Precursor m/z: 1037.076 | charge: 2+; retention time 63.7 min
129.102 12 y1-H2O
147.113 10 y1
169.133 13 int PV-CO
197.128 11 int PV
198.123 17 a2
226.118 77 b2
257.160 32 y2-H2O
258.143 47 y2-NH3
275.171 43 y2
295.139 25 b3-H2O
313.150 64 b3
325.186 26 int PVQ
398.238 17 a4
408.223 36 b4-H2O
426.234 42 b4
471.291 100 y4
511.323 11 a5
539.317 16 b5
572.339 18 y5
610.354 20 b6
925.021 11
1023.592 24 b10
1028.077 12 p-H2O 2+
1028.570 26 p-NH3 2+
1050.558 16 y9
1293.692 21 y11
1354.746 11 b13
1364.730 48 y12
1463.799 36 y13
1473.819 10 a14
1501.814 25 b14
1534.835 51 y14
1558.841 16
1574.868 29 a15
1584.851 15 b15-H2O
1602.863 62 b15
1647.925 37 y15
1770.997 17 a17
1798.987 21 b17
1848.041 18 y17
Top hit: PQSILAVASRPYAFTPVQK
P(correct): 0.99
PTMs: none | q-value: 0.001

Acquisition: Sample conditions: organism: Metallosphaera javensis; material: whole cells; treatment: none (host monoculture). The proteins had been digested by trypsin. Note that the data were acquired on Orbitrap Exploris 480 with HCD fragmentation.